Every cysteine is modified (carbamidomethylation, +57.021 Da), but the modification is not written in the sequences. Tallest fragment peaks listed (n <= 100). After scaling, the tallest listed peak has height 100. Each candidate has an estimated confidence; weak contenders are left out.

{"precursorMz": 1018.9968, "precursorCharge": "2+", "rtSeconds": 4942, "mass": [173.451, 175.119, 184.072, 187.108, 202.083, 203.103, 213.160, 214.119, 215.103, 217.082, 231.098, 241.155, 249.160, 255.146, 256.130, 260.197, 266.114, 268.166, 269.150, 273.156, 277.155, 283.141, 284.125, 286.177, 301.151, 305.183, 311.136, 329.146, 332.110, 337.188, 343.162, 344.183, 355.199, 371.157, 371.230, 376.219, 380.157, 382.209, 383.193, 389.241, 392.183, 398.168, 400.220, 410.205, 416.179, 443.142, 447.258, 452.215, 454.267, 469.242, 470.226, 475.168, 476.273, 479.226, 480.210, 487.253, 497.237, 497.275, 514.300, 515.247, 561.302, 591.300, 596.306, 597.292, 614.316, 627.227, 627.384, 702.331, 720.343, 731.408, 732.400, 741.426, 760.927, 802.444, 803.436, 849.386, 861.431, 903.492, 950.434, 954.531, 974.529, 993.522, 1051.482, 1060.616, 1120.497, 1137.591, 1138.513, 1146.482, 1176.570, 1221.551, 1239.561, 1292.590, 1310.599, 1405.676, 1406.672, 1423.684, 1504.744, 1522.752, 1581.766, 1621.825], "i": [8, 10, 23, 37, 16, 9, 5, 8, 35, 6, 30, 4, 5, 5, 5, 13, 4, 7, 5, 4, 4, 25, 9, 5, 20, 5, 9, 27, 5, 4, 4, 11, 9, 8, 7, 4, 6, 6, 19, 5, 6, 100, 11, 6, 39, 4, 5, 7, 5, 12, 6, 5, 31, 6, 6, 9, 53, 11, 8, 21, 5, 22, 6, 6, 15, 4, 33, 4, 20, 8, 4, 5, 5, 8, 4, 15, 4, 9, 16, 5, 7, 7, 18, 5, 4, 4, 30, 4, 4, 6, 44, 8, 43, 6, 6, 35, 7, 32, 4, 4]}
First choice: DVNSVVLATSTTEEDSELK
Probability: 0.99
Mods: none; Theoretical neutral mass: 2035.9797 Da; Mass error: -0.3 ppm; Intensity explained: 70%; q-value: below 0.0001; Species: Fusobacterium nucleatum
Ion assignments:
mz,ion
184.072,int NS-H2O
187.108,a2+
202.083,int NS
203.103,int TT
213.160,int VL
214.119,int VN
215.103,b2+
217.082,int SE
231.098,int TE
260.197,y2+
268.166,int SVV-H2O
286.177,int SVV
301.151,a3+
311.136,b3-H2O+
329.146,b3+
332.110,int EDS
371.230,y3-H2O+
389.241,y3+
398.168,b4-H2O+
400.220,int VNSV
416.179,b4+
475.168,int TEED
476.273,y4+
487.253,a5+
497.237,b5-H2O+
515.247,b5+
591.300,y5+
596.306,b6-H2O+
597.292,b6-NH3+
614.316,b6+
702.331,y6-H2O+
720.343,y6+
849.386,y7+
950.434,y8+
1051.482,y9+
1120.497,y10-H2O+
1138.513,y10+
1221.551,y11-H2O+
1239.561,y11+
1292.590,y12-H2O+
1310.599,y12+
1405.676,y13-H2O+
1406.672,y13-H2O+ M+1
1423.684,y13+
1504.744,y14-H2O+
1522.752,y14+
1621.825,y15+

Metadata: This one is from Fusobacterium nucleatum subsp. nucleatum ATCC 23726. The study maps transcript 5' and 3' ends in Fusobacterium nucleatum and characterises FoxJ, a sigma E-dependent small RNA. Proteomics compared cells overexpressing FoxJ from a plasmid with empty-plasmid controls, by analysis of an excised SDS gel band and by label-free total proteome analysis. Experimental condition: strain: ATCC 23726; material: cells; genome: NZ_CP028109.1. Digestion of the proteins employed trypsin. The spectra come from Orbitrap Fusion, and fragmentation was by HCD.